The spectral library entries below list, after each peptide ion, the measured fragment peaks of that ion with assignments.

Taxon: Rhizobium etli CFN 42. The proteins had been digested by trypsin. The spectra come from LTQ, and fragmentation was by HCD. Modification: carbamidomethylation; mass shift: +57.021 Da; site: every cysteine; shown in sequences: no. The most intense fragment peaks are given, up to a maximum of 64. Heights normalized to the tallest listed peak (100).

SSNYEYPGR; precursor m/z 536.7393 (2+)
110.072 / 9 | 115.087 / 4 | 129.066 / 6 | 129.111 / 7 | 131.082 / 48 | 136.076 / 27 imm(Y)
143.082 / 5 | 147.077 / 10 a2 | 159.077 / 24 | 175.072 / 8 b2 | 175.119 / 22 y1 | 178.263 / 26
216.098 / 4 | 230.060 / 5 | 232.141 / 4 y2 | 237.135 / 8 | 243.109 / 8 | 247.109 / 4
250.119 / 11 | 257.125 / 3 | 258.055 / 4 | 277.086 / 5 | 278.114 / 4 | 289.115 / 6 b3
299.062 / 4 | 312.167 / 7 y3-NH3 | 326.183 / 9 | 329.194 / 34 y3 | 359.168 / 6 | 373.082 / 6
376.194 / 11 | 405.177 / 4 | 407.156 / 5 NYE internal | 408.200 / 12 | 424.182 / 4 | 438.167 / 4
444.221 / 11 | 458.235 / 4 | 471.226 / 3 | 475.263 / 11 | 492.258 / 39 y4 | 528.311 / 3
557.305 / 5 | 595.368 / 4 | 603.289 / 4 y5-H2O | 621.300 / 51 y5 | 628.342 / 7 | 638.327 / 9
639.330 / 11 | 699.379 / 3 | 716.335 / 8 | 784.364 / 40 y6 | 794.348 / 5 | 802.392 / 4
814.397 / 11 | 815.392 / 26 | 829.419 / 7 | 881.380 / 7 y7-NH3 | 896.404 / 3 | 898.406 / 18 y7
912.421 / 17 | 913.425 / 100 | 996.409 / 6 | 1011.442 / 6
P(correct): 99%

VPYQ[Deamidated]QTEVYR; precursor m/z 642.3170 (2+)
110.072 / 8 | 129.111 / 24 | 136.076 / 18 imm(Y) | 169.134 / 23 a2 | 175.119 / 24 y1 | 178.258 / 8
178.268 / 15 | 197.129 / 24 b2 | 200.103 / 13 | 217.082 / 10 | 233.129 / 45 PY-CO internal | 242.150 / 17
246.157 / 12 | 261.124 / 29 PY internal | 270.109 / 16 | 287.136 / 6 | 288.120 / 15 | 312.157 / 6 TEV-H2O internal
313.188 / 13 | 330.167 / 21 TEV internal | 338.184 / 9 y2 | 355.234 / 7 | 381.142 / 11 | 383.193 / 8
390.167 / 13 PYQ[Deamidated] internal | 398.168 / 18 | 399.152 / 21 | 401.204 / 24 | 416.178 / 28 | 437.253 / 9 y3
470.324 / 8 | 484.242 / 10 | 489.238 / 7 b4 | 494.228 / 6 | 501.267 / 16 | 511.252 / 35
512.235 / 9 | 514.289 / 7 | 527.331 / 9 | 529.264 / 36 | 529.309 / 7 | 542.258 / 26
566.296 / 10 y4 | 579.298 / 7 | 584.279 / 7 | 592.291 / 12 | 592.784 / 100 y9++ | 614.353 / 6
624.339 / 14 | 667.343 / 29 y5 | 691.369 / 6 | 778.377 / 6 y6-NH3 | 795.401 / 49 y6 | 838.358 / 6
906.437 / 9 y7-H2O | 921.515 / 7 | 923.462 / 9 | 924.444 / 96 y7 | 986.460 / 6 | 1022.523 / 9
1081.540 / 6 | 1086.523 / 7 | 1087.508 / 95 y8 | 1184.563 / 24 y9
P(correct): 99%

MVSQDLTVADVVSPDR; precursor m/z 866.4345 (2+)
110.071 / 11 | 129.111 / 43 | 158.100 / 7 | 169.097 / 9 | 175.119 / 39 y1 | 178.264 / 100
203.122 / 42 a2 | 216.098 / 12 SQ internal | 231.117 / 22 b2 | 232.140 / 7 | 244.093 / 6 QD internal | 266.150 / 6
272.171 / 8 | 275.179 / 12 | 287.215 / 7 | 314.098 / 7 | 318.148 / 7 b3 | 331.126 / 29 SQD internal
337.187 / 7 | 387.200 / 19 y3 | 389.149 / 8 | 474.231 / 42 y4 | 506.807 / 10 | 527.243 / 6
561.233 / 8 b5 | 573.300 / 17 y5 | 595.284 / 6 | 671.348 / 7 | 672.368 / 28 y6 | 744.400 / 8
757.352 / 8 b7-H2O | 782.417 / 28 | 787.397 / 28 y7 | 815.445 / 11 | 818.438 / 6 | 844.446 / 9
851.956 / 8 | 857.458 / 12 | 857.952 / 25 | 858.434 / 97 y8 | 898.484 / 8 | 941.570 / 8
946.472 / 7 | 957.502 / 60 y9 | 968.487 / 11 | 989.540 / 8 | 999.522 / 6 | 1003.498 / 10
1012.617 / 11 | 1025.535 / 6 | 1058.548 / 99 y10 | 1088.616 / 6 | 1111.677 / 15 | 1171.629 / 43 y11
1228.616 / 8 | 1246.596 / 14 | 1286.663 / 45 y12 | 1342.710 / 6 | 1343.710 / 7 | 1372.678 / 11
1378.711 / 10 | 1414.716 / 8 y13 | 1456.796 / 6 | 1501.749 / 37 y14
P(correct): 99%

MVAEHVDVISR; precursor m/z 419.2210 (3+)
110.072 / 45 imm(H) | 120.081 / 44 | 127.087 / 7 | 129.111 / 14 | 143.119 / 7 VA-CO internal | 155.082 / 5
158.093 / 8 y1-NH3 | 158.100 / 38 | 171.113 / 10 VA internal | 173.092 / 8 | 175.091 / 6 | 175.119 / 45 y1
178.263 / 33 | 185.165 / 13 VI-CO internal | 187.108 / 5 | 203.122 / 86 a2 | 209.140 / 12 HV-CO internal | 213.160 / 9 VI internal
221.103 / 5 | 231.117 / 7 b2 | 233.165 / 10 | 237.135 / 13 HV internal | 245.125 / 7 y2-NH3 | 249.099 / 12 EH-H2O internal
251.151 / 11 | 262.152 / 12 y2 | 267.109 / 12 EH internal | 278.149 / 6 | 278.654 / 7 | 304.162 / 5
320.136 / 9 AEH-H2O internal | 338.147 / 34 AEH internal | 343.186 / 5 | 375.236 / 15 y3 | 379.210 / 6 | 409.221 / 8
413.234 / 78 y7++ | 435.239 / 5 | 437.215 / 13 VAEH internal | 442.725 / 5 | 468.750 / 11 y8-H2O++ | 472.758 / 5
474.305 / 36 y4 | 477.755 / 9 y8++ | 495.756 / 7 | 504.758 / 6 y9-NH3++ | 513.274 / 32 y9++ | 523.281 / 9
552.240 / 8 | 555.287 / 11 | 556.300 / 13 | 562.808 / 19 y10++ | 589.332 / 100 y5 | 607.307 / 10
619.326 / 22 | 627.338 / 20 | 635.318 / 8 | 651.311 / 5 | 688.400 / 71 y6 | 726.405 / 7
742.386 / 9 | 747.382 / 10 | 825.459 / 25 y7 | 954.506 / 8 y8
P(correct): 99%

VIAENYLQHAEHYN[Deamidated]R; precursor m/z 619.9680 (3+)
110.072 / 9 imm(H) | 129.111 / 16 | 175.091 / 7 | 175.119 / 33 y1 | 178.258 / 11 | 178.268 / 19
185.165 / 87 a2 | 186.088 / 6 | 201.087 / 6 AE internal | 201.124 / 5 | 213.160 / 29 b2 | 229.119 / 7
250.120 / 5 | 257.125 / 6 | 270.145 / 10 | 284.198 / 5 b3 | 285.135 / 8 | 288.156 / 5
315.131 / 11 AEN internal | 317.129 / 6 | 450.199 / 6 | 470.787 / 8 | 478.194 / 7 AENY internal | 505.772 / 6
584.780 / 9 y9++ | 590.269 / 12 y4 | 635.316 / 16 | 666.312 / 10 y10++ | 670.390 / 6 | 700.939 / 7
713.928 / 5 | 719.311 / 8 y5 | 722.443 / 8 | 723.334 / 23 y11++ | 750.420 / 5 | 778.850 / 6 y12-H2O++
779.348 / 7 y12-NH3++ | 787.855 / 16 y12++ | 790.348 / 18 y6 | 793.339 / 5 | 807.497 / 7 | 814.368 / 5 y13-H2O++
814.864 / 13 y13-NH3++ | 820.486 / 5 | 822.880 / 21 | 823.374 / 100 y13++ | 843.011 / 5 | 850.431 / 7
851.383 / 10 | 865.015 / 5 | 879.916 / 11 y14++ | 897.453 / 6 | 926.423 / 6 | 927.411 / 30 y7
940.566 / 6 | 950.458 / 9 | 955.524 / 13 | 981.481 / 5 | 986.568 / 5 | 1052.521 / 5
1054.483 / 4 | 1055.469 / 23 y8 | 1102.588 / 6 | 1168.552 / 11 y9
P(correct): 95%

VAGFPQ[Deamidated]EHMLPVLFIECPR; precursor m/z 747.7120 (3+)
120.081 / 26 imm(F) | 129.111 / 42 | 136.076 / 7 | 143.118 / 24 a2 | 169.134 / 14 PV-CO internal | 171.113 / 27 b2
175.120 / 12 y1 | 178.265 / 18 | 187.108 / 12 | 197.129 / 13 PV internal | 215.103 / 9 | 228.135 / 27 b3
233.166 / 13 LF-CO internal | 255.146 / 6 y2-NH3 | 261.161 / 6 LF internal | 272.173 / 8 y2 | 279.135 / 21 | 310.214 / 7 LPV internal
347.209 / 22 a4 | 375.204 / 6 b4 | 423.252 / 27 | 432.204 / 18 y3 | 493.204 / 7 PQ[Deamidated]EH internal | 522.321 / 16
548.250 / 7 | 561.247 / 39 y4 | 593.353 / 20 | 604.795 / 7 b11++ | 617.342 / 6 | 624.246 / 16 PQ[Deamidated]EHM internal
664.380 / 19 | 674.330 / 45 y5 | 731.382 / 23 | 737.331 / 28 PQ[Deamidated]EHML internal | 777.466 / 15 | 802.419 / 24
821.400 / 77 y6 | 828.337 / 8 | 848.502 / 16 | 867.402 / 7 b8 | 901.488 / 10 | 919.540 / 9
933.460 / 11 | 933.970 / 30 y15++ | 934.477 / 69 y7 | 941.422 / 15 | 972.526 / 24 | 998.443 / 13 b9
1012.460 / 11 | 1033.554 / 12 y8 | 1034.579 / 12 | 1036.016 / 15 y17++ | 1071.540 / 8 y18++ | 1072.522 / 8
1111.529 / 34 b10 | 1126.530 / 10 | 1130.607 / 100 y9 | 1135.540 / 9 | 1149.594 / 18 | 1243.693 / 24 y10
1280.639 / 8 | 1307.652 / 13 b12 | 1374.734 / 15 y11 | 1511.795 / 6 y12
P(correct): 95%